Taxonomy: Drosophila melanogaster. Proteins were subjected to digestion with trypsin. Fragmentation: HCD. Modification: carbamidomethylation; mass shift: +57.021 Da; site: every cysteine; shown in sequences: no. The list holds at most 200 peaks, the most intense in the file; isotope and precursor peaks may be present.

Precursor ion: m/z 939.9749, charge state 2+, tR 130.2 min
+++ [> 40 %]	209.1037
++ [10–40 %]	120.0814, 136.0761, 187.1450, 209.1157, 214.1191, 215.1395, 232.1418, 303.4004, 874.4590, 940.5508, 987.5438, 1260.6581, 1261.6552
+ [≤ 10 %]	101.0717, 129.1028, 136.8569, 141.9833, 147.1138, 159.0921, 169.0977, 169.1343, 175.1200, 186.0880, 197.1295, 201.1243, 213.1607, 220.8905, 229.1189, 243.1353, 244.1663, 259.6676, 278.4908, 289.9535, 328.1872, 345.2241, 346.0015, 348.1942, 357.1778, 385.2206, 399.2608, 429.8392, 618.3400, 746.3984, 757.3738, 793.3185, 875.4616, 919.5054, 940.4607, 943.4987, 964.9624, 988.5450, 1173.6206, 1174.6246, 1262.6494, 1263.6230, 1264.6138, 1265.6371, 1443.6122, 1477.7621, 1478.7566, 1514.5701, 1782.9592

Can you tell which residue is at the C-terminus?
Arginine, i.e. R.

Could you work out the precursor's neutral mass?
Applying (m/z − 1.00728) × 2 yields 1877.935 Da.

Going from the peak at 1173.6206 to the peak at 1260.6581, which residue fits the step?
With a residue mass of 87.0320, serine (S) matches the gap of 87.0375.

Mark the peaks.
y1+ +R: 175.1200
y2+ +G: 232.1418
y3+ +I: 345.2241
y5+ +CL: 618.3400
y6+ +Q: 746.3984
y7+ +Q: 874.4590
y8+ +L: 987.5438
y9+ +W: 1173.6206
y10+ +S: 1260.6581
b2+ +VN: 214.1191
imm(Q): 101.0717
imm(Y): 136.0761
imm(W): 159.0921
y7+ M+1: 875.4616
y8+ M+1: 988.5450
y9+ M+1: 1174.6246
y10+ M+1: 1261.6552
y10+ M+2: 1262.6494

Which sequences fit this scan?
1) VNANGYSWLQQCLIGR, probability 0.99

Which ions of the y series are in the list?
y1, y2, y3, y5, y6, y7, y8, y9 and y10.

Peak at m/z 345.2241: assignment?
At m/z 345.2241 the ion is y3+, which denotes the last 3 residues (IGR), charge 1+.

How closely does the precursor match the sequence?
By calculation the m/z is 939.9676, which means an error of +7.8 ppm.